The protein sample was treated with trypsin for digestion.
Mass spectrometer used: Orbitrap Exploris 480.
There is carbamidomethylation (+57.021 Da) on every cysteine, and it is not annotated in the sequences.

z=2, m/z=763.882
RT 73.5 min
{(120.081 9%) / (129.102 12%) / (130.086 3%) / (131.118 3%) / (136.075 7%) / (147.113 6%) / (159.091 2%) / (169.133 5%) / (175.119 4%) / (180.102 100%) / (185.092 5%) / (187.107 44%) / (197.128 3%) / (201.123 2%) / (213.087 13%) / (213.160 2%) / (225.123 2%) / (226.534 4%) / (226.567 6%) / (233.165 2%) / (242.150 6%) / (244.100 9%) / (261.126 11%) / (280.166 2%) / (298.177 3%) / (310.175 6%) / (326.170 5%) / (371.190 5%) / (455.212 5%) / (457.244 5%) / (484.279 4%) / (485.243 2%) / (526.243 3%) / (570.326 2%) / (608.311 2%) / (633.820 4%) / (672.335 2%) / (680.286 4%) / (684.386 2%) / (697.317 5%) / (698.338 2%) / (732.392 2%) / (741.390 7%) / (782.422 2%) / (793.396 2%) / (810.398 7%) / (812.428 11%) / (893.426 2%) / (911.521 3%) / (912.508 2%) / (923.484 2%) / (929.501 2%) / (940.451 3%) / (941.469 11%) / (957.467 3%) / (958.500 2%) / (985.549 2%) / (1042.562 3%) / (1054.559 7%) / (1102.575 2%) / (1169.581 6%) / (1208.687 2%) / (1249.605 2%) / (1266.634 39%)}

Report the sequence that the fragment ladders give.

The uncharged mass of the precursor at m/z 763.882 (2+) is 1525.749 Da.

y series from the C-terminal end, starting value H2O + H+ (19.018):
y1 147.113: +128.095 = K
y2 310.175: +163.062 = Y
y3 457.244: +147.069 = F
y4 570.326: +113.082 = L/I
y6 741.390: +171.064 = a gap that may be G + N (this step gives no order)
y7 812.428: +71.038 = A
y8 941.469: +129.041 = E
y9 1054.559: +113.090 = L/I
y10 1169.581: +115.022 = D
y11 1266.634: +97.053 = P
MH+ exceeds the last y ion by 260.12, corresponding to a gap that may be L/I + M(+15.99), or P + Y (this step gives no order)

Partial sequence: {260.12}PDLEA{171.064}LFYK. L stands for leucine or isoleucine, which have the same mass.

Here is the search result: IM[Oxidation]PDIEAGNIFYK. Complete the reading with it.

Gap 260.12 -> IM[Oxidation] (260.119)
Gap 171.064 -> GN (171.064)
The peptide's calculated mass is 1525.749 Da.

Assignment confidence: firm, 99%
Explained peaks: 120.081: immonium F | 129.102: y1-H2O | 130.086: y1-NH3 | 136.075: immonium Y | 147.113: y1 | 197.128: b2-CH4SO | 261.126: b2 | 310.175: y2 | 326.170: int PDI | 371.190: int IEAG | 455.212: int PDIE | 457.244: y3 | 570.326: y4 | 633.820: y11^2 | 697.317: b6-H2O | 698.338: y12-H2O^2 | 741.390: y6 | 812.428: y7 | 941.469: y8 | 1054.559: y9 | 1169.581: y10 | 1249.605: y11-NH3 | 1266.634: y11